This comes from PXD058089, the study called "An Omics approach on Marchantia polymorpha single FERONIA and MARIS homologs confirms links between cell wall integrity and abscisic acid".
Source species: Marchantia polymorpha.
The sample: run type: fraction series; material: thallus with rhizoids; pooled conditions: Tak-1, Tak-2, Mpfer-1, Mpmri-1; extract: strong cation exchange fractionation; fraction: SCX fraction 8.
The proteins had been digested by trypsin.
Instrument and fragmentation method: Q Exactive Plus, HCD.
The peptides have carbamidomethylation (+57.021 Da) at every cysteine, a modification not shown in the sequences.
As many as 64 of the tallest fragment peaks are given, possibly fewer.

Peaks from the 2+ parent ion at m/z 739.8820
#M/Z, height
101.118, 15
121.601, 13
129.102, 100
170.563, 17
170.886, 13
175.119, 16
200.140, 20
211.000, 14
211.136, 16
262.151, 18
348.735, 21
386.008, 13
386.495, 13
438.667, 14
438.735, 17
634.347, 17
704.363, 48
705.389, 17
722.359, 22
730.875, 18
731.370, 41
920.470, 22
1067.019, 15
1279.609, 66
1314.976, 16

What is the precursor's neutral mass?
With 1.00728 as the proton mass, (m/z − 1.00728) × 2 = 1477.749 Da.

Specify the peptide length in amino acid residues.
Number of residues: 15.

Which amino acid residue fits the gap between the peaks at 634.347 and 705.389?
They sit 71.042 apart, and that matches alanine (A) (residue mass 71.037).

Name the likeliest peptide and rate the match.
AKGSSQSQASSVVSR
Estimated confidence: very high

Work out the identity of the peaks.
| m/z | ion |
|---|---|
| 1279.609 | y13 |
| 704.363 | y14++ |
| 731.370 | precursor-NH3++ |
| 920.470 | y9 |
| 200.140 | b2 |
| 730.875 | precursor-H2O++ |
| 262.151 | y2 |
| 705.389 | y7 |
| 634.347 | y6 |
| 175.119 | y1 |